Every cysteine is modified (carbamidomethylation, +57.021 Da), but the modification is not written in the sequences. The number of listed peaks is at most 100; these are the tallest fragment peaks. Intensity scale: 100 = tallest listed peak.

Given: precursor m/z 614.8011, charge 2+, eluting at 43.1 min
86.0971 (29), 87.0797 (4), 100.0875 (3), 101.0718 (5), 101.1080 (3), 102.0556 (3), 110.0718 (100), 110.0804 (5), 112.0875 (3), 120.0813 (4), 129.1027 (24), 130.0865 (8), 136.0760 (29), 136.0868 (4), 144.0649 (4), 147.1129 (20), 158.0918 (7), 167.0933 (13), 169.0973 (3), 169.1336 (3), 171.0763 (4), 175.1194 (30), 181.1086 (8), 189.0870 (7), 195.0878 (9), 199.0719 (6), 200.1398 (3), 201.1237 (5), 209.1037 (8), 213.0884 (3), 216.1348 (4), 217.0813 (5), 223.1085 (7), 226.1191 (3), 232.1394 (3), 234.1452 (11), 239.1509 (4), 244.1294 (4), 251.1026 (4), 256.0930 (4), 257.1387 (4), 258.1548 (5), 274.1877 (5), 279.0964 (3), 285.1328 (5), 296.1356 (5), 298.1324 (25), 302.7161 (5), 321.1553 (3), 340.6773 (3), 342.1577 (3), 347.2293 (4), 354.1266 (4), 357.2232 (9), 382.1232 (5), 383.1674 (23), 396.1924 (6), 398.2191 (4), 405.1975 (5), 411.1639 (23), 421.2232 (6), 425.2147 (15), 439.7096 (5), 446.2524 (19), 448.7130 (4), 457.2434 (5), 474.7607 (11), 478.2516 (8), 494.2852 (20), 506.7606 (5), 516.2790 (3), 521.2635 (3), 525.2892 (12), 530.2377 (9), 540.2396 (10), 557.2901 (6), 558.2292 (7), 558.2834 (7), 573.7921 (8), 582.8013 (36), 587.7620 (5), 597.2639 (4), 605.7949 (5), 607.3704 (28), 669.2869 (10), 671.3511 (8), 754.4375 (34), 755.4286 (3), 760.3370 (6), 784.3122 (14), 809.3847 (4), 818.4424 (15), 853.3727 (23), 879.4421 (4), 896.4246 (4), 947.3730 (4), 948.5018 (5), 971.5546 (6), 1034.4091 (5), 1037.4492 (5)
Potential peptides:
1. DTGHFLHVM(ox)R (confidence 0.99)
PTMs: oxidation on M9 | Elemental formula: C53H81N17O15S | Calculated mass: 1227.5819 Da | Precursor mass error: +4.7 ppm | Matched intensity: 52% | Cleavages seen: 8 of 9 | Protein's organism: Caenorhabditis elegans | Precursor neutral mass: 1227.588 Da
Ions assigned:
ion	m/z
y1	175.1194
y3	421.2232
y4	558.2834
y6	818.4424
y7²⁺	478.2516
y8²⁺	506.7606
y9²⁺	557.2901
b2	217.0813
b4	411.1639
b5	558.2292
y1-NH3	158.0918
y2-CH4SO	258.1548
y3-CH4SO	357.2232
y4-CH4SO	494.2852
y5-CH4SO	607.3704
y6-CH4SO	754.4375
y7-CH4SO²⁺	446.2524
y8-CH4SO²⁺	474.7607
y9-CH4SO²⁺	525.2892
b2-H2O	199.0719
b3-H2O	256.0930
a2	189.0870
a4	383.1674
a5	530.2377
precursor-CH4SO²⁺	582.8013
precursor-H2O²⁺	605.7949
int(TGH)	296.1356
int(GHF)	342.1577
int(HFL)	398.2191
L/I immonium	86.0971
H immonium	110.0718
R-NH3 immonium	112.0875
F immonium	120.0813
Apparently also in the isolation window: HADRDITSYDEDSYR (3+, m/z 614.94): b2 209.1037, y3 425.2147, y4 540.2396, y5 669.2869, y6 784.3122, b8 896.4246, y7 947.3730, y8 1034.4091

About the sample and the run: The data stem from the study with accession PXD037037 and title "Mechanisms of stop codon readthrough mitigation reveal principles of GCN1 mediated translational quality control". The study covers Caenorhabditis elegans and Homo sapiens. Proteolytic enzyme: trypsin. Precursors were fragmented using HCD; instrument: Q Exactive HF.